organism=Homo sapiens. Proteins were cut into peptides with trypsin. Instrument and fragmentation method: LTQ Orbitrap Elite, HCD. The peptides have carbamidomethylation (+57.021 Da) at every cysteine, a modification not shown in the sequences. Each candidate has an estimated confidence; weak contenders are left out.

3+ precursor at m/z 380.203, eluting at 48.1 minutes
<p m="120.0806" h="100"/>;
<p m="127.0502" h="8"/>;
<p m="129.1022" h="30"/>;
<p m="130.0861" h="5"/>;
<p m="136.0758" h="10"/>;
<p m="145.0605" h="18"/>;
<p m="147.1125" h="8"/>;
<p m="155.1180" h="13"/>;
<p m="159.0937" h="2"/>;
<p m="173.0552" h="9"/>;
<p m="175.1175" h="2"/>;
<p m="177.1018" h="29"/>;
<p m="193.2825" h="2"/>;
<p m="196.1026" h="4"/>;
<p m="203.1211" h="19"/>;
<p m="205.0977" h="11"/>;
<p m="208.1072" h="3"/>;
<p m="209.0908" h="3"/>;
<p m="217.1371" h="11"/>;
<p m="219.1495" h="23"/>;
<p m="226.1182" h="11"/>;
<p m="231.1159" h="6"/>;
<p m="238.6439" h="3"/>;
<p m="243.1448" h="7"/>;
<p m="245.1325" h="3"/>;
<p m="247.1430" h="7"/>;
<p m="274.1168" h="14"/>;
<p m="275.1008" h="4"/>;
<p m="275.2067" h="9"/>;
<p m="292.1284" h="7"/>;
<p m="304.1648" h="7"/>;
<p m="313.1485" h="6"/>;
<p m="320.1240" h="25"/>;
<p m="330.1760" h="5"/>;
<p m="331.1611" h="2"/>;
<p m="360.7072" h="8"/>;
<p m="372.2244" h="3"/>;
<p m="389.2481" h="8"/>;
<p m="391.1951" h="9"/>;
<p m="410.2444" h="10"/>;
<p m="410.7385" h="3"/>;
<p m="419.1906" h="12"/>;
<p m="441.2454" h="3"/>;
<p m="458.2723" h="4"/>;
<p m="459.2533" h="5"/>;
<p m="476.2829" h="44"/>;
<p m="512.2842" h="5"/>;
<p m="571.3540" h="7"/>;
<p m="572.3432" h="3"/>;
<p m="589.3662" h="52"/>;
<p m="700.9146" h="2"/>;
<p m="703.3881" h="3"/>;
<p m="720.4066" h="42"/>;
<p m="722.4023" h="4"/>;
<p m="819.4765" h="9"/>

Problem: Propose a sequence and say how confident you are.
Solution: N(+0.98)GFVMLSNKK
Assignment confidence: 99%

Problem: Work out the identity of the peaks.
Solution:
120.0806: immonium F
129.1022: y1-H2O
130.0861: y1-NH3
145.0605: a2
147.1125: y1
173.0552: b2
177.1018: GF-CO internal
203.1211: VM-CO internal
205.0977: GF internal
217.1371: ML-CO internal
219.1495: FV-CO internal
231.1159: VM internal
238.6439: y4++
243.1448: NK internal
245.1325: ML internal
247.1430: FV internal
275.2067: y2
292.1284: a3
304.1648: GFV internal
320.1240: b3
330.1760: SNK internal
360.7072: y6++
372.2244: y3-NH3
389.2481: y3
391.1951: a4
410.2444: y7++
419.1906: b4
458.2723: y4-H2O
459.2533: y4-NH3
476.2829: y4
512.2842: y9++
571.3540: y5-H2O
572.3432: y5-NH3
589.3662: y5
703.3881: y6-NH3
720.4066: y6
819.4765: y7

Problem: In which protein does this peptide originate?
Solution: Vitamin K-dependent protein S (PROS1, P07225), residues 188 to 197.